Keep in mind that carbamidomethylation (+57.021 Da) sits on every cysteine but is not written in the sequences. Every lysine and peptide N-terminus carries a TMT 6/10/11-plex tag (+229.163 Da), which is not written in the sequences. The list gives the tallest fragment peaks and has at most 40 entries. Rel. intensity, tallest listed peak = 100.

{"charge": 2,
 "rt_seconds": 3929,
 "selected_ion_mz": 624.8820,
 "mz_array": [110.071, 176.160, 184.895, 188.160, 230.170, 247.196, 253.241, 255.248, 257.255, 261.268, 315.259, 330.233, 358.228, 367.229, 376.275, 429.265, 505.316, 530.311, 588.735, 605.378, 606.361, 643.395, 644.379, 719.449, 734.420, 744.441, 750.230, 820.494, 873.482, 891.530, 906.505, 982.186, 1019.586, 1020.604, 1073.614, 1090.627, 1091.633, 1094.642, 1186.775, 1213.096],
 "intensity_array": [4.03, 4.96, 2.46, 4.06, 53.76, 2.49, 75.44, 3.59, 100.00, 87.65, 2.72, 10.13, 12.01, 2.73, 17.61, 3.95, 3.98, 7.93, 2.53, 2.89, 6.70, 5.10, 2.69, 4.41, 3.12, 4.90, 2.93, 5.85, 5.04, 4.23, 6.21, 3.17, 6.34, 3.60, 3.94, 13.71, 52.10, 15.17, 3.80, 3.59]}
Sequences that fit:
1. QATLTEK [99%]
Mods: only the fixed ones
Formula: C49[13C]8H99N11[15N]2O17
Calculated monoisotopic mass: 1247.7491 Da
Mass error: +0.3 ppm
Explained intensity: 26%
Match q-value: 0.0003
Taxon: Mytilus galloprovincialis
Observed mass: 1247.749 Da
Identified fragments: 230.170 intact tag | 330.233 a1 | 358.228 b1 | 376.275 y1 | 429.265 b2 | 505.316 y2 | 530.311 b3 | 606.361 y3 | 643.395 b4 | 719.449 y4 | 744.441 b5 | 820.494 y5 | 873.482 b6 | 891.530 y6

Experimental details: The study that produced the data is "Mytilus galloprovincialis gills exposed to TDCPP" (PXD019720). Organism of origin: Mytilus galloprovincialis. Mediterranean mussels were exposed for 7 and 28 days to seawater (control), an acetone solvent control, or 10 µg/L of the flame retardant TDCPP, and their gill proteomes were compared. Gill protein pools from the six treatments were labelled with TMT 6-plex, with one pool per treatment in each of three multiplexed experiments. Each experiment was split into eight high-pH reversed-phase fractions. Recorded for this sample: run type: fraction series; material: gills; mixed conditions: control, solvent control (acetone) and TDCPP 10 µg/L at 7 and 28 days; extract: high pH reversed-phase peptide fraction; fraction: fraction 4. Proteins were subjected to digestion with trypsin. Note that the instrument was LTQ Orbitrap Elite.